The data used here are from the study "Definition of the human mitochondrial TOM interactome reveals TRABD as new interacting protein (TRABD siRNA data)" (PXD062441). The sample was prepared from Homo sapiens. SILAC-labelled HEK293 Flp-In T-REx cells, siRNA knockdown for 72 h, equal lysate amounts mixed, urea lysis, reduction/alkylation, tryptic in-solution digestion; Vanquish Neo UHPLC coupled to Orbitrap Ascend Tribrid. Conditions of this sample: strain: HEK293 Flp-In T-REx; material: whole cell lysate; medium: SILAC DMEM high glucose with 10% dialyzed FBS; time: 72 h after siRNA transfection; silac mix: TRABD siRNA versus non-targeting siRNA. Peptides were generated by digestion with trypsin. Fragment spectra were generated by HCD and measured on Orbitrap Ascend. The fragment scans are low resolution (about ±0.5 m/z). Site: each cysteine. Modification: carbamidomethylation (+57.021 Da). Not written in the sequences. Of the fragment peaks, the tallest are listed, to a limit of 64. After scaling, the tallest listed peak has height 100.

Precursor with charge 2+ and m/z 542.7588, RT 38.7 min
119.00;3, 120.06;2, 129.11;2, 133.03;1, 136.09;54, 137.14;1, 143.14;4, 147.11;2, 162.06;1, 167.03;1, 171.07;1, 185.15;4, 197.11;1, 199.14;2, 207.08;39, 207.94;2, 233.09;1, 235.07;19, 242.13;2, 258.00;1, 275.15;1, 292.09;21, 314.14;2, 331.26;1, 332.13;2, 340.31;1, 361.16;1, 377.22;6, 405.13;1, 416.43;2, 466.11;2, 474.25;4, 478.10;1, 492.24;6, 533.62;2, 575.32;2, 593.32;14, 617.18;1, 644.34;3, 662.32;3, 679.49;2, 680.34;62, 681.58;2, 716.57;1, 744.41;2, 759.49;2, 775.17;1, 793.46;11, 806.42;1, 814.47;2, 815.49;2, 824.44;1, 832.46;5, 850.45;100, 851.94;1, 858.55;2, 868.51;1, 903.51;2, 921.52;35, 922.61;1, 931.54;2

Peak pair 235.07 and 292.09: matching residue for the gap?
Here the gap is 57.02, a match for glycine (G) with its residue mass of 57.02.

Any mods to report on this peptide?
Yes, it is modified: a heavy SILAC label on R9.

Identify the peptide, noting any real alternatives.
{"YAGLSTCFR(+10)": 0.99}

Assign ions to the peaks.
850.45 = y(7), 680.34 = y(5), 207.08 = a(2), 921.52 = y(8), 292.09 = b(3), 235.07 = b(2), 593.32 = y(4) or b(6), 793.46 = y(6), 377.22 = a(4), 832.46 = y(7)-H2O, 185.15 = y(1), 662.32 = y(5)-H2O, 332.13 = y(2), 922.61 = y(8) M+1

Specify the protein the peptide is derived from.
Serine--tRNA ligase, cytoplasmic (SARS1, P49591), residues 294 to 302.